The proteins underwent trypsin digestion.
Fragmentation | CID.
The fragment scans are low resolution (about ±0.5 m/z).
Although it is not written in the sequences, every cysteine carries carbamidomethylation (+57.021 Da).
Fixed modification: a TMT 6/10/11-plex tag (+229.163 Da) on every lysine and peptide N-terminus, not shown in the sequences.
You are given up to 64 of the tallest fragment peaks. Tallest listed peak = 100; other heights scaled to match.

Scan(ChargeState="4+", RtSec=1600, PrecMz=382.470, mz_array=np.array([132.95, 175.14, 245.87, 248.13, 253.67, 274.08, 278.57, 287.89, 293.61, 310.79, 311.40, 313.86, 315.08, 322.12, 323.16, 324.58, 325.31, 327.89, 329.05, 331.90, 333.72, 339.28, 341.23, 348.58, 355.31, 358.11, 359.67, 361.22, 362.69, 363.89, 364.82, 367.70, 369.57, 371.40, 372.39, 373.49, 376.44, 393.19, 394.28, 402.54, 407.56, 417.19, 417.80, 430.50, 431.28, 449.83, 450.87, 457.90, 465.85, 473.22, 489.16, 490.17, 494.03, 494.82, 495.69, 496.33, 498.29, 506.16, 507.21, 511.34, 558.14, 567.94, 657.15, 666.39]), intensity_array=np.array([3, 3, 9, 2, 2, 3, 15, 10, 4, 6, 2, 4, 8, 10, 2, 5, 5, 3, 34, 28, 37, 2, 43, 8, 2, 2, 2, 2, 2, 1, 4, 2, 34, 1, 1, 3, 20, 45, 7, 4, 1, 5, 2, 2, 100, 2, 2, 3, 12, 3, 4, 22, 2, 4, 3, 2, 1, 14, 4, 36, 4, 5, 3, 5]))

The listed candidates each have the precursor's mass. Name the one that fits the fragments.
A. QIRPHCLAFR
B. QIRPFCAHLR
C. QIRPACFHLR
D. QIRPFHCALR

Answer: A (QIRPHCLAFR). How many b and y ions does each candidate match? 17 for A, 9 for B, 7 for C and 9 for D.

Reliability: confident, 99%
Peak annotations: 431.28 b5^2+; 393.19 y3; 341.23 b6^3+; 333.72 y5^2+; 511.34 b6^2+; 506.16 y4; 322.12 y2; 287.89 b5^3+; 394.28 y3 M+1; 666.39 y5; 567.94 b7^2+; 507.21 y4 M+1; 175.14 y1; 358.11 b1